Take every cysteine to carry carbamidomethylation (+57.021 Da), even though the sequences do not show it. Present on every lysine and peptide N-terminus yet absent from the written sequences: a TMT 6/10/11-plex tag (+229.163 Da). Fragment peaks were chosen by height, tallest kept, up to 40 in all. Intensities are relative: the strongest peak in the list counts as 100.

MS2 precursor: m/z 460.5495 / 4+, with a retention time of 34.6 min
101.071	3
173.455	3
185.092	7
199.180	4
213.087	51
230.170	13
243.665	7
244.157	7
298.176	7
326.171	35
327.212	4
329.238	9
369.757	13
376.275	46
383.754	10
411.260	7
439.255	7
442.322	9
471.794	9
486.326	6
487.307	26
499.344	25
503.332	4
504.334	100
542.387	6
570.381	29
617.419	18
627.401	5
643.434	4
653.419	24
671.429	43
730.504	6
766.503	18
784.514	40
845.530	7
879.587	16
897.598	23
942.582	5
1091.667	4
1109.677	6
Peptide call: VLGATLLPDLIQK (99%)
Formula: C80[13C]8H153N17[15N]2O22
Intensity explained: 91%
Backbone bonds with an ion: 12 of 12
Protein match: Puromycin-sensitive aminopeptidase (NPEPPS, P55786)
Organism: Homo sapiens
Order not shown by the fragments: none
Marked peaks:
376.275 → y1
504.334 → y2
617.419 → y3
730.504 → y4
845.530 → y5
942.582 → y6
471.794 → y6 2+
329.238 → b1
442.322 → b2
499.344 → b3
570.381 → b4
671.429 → b5
784.514 → b6
897.598 → b7
1109.677 → b9
486.326 → y2-H2O
487.307 → y2-NH3
244.157 → y2-NH3 2+
653.419 → b5-H2O
766.503 → b6-H2O
879.587 → b7-H2O
1091.667 → b9-H2O
542.387 → a4
643.434 → a5
185.092 → internal-PD-CO
213.087 → internal-PD
326.171 → internal-LPD
439.255 → internal-LLPD
101.071 → immonium Q
230.170 → cleaved tag

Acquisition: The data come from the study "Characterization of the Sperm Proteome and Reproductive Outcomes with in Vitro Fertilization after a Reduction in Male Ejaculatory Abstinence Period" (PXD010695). The sample was sourced from Homo sapiens. Sample details: material: sperm from semen; clinical group: normal. Enzyme: trypsin. Instrument used: Orbitrap Fusion. Fragmentation used: HCD.